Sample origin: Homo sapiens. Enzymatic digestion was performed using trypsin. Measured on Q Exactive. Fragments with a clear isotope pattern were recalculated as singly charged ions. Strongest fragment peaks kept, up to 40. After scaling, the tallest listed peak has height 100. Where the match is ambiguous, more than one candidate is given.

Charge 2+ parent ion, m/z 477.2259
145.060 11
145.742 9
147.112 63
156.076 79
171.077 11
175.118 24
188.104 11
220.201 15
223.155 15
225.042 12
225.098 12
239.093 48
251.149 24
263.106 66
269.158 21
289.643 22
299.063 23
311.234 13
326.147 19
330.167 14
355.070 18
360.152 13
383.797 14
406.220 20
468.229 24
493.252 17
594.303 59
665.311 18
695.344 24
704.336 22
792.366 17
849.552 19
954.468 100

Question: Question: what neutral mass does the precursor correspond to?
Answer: By the relation M = (m/z − 1.00728) × 2, M is 952.437 Da.

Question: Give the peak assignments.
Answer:
mz,ion
145.060,b2
156.076,y1
251.149,y2-H2O
269.158,y2
326.147,int(TSH)
360.152,b4
406.220,y3
468.229,parent-H2O^2+
493.252,y4
594.303,y5
695.344,y6
792.366,y7-NH3

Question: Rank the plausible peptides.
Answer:
- GSNTTSHLH	0.99

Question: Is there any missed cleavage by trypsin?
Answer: No missed sites.

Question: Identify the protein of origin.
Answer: Cytochrome b-c1 complex subunit 2, mitochondrial (UQCRC2, P22695), residues 302 to 310.